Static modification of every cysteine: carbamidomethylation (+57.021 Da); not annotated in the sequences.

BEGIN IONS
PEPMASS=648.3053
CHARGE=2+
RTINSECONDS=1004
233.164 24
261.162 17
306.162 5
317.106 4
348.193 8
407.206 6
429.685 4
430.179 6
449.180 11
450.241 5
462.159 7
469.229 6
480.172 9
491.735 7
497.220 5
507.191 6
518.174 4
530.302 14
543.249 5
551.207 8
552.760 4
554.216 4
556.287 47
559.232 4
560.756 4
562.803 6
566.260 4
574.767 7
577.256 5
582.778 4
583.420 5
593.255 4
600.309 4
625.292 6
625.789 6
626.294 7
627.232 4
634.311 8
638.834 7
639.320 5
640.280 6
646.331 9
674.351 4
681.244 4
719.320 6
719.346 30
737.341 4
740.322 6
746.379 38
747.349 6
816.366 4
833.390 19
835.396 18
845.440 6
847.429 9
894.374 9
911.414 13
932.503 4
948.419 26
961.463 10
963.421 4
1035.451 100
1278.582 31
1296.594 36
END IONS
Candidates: {"FISDNYAFYR": 0.99}
Modified residues: none
Molecular formula: C62H82N14O17
Monoisotopic mass: 1294.5982 Da
Bond coverage: 6 of 9
Organism: Saccharomyces cerevisiae
Observed mass: 1294.596 Da
Order not shown by the fragments: A7-R10
Peaks accounted for: {"y4": 556.287, "y5": 719.346, "y6": 833.390, "y7": 948.419, "y8": 1035.451, "y9++": 574.767, "b2": 261.162, "b3": 348.193, "b5": 577.256, "b6": 740.322, "y6-NH3": 816.366, "y9-NH3++": 566.260, "a2": 233.164, "internal SDN": 317.106, "internal SDNY": 480.172}

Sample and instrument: Sample from Saccharomyces cerevisiae. Conditions of this sample: strain: BY4741; material: isolated vacuoles; genotype: vps35 deletion; time: stationary phase. The peptides come from proteins digested with trypsin. Mass spectrometer: timsTOF Pro.